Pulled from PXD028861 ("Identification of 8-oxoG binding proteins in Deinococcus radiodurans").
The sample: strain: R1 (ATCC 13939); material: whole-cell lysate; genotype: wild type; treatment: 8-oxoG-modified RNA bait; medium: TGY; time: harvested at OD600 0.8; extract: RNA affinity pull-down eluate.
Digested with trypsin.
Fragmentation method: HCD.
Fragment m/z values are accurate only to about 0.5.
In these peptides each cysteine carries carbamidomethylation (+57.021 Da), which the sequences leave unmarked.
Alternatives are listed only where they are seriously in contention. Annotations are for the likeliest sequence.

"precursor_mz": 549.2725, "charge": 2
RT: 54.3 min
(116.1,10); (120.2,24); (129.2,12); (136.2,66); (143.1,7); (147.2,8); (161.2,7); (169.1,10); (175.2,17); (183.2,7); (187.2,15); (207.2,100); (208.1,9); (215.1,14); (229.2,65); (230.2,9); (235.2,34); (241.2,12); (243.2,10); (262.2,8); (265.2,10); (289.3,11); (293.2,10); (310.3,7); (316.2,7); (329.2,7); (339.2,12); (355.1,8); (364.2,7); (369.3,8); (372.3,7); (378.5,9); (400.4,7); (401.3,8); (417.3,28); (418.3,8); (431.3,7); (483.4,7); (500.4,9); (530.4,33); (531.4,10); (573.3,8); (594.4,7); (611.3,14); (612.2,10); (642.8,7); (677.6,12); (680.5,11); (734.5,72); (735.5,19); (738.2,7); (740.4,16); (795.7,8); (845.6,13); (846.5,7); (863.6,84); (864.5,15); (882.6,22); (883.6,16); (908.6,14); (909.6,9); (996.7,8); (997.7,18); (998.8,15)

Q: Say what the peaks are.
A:
| m/z | ion |
|---|---|
| 175.2 | y1 +R |
| 289.3 | y2 +N |
| 417.3 | y3 +Q |
| 530.4 | y4 +L |
| 677.6 | y5 +F |
| 339.2 | y5++ |
| 734.5 | y6 +G |
| 863.6 | y7 +E |
| 235.2 | b2 +AY |
| 364.2 | b3 +E |
| 400.4 | y3-NH3 |
| 207.2 | a2 |
| 120.2 | immonium F |
| 136.2 | immonium Y |
| 418.3 | y3 M+1 |
| 531.4 | y4 M+1 |
| 735.5 | y6 M+1 |
| 864.5 | y7 M+1 |

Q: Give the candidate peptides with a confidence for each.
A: AYEGFLQNR
ID confidence: very high, 99%

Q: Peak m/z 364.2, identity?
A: m/z 364.2, ion b3, the first 3 residues (AYE), charge 1+.